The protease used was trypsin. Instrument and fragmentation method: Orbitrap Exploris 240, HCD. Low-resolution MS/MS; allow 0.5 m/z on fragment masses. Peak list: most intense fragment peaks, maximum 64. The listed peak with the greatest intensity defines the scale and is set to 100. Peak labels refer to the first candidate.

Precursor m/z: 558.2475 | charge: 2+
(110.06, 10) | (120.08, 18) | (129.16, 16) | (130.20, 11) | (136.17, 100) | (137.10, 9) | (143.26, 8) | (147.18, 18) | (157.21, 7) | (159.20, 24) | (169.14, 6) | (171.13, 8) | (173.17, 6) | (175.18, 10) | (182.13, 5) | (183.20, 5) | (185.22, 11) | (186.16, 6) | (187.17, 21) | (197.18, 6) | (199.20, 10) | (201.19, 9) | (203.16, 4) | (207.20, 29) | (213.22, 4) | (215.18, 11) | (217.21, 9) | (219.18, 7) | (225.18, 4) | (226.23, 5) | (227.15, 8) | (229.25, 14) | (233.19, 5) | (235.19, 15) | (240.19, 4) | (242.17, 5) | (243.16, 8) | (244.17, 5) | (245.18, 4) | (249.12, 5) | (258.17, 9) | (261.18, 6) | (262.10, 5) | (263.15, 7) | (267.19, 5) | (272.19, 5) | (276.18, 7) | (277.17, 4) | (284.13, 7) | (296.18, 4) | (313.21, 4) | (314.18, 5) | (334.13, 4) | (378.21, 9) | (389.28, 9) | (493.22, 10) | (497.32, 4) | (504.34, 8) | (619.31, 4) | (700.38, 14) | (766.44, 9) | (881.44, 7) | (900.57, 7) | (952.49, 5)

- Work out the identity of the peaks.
  imm(F)	120.08
y1-18	129.16
y1	147.18
a2	207.20
b2-18	217.21
b2	235.19
y2-18	258.17
y2	276.18
y3	389.28
b4	497.32
y4	504.34
y5	619.31
y6	766.44
y7	881.44
y8	952.49

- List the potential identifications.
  {"YADFDDLEK": "99%"}

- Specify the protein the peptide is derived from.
  ATP-dependent helicase brm (LOC551881, A0A7M7MSJ5), residues 1914 to 1922.

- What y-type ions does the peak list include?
  y1, y2, y3, y4, y5, y6, y7 and y8.

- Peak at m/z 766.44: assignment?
  For m/z 766.44, the assignment is y6: the last 6 residues (FDDLEK), charge 1+.

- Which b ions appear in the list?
  b2 and b4.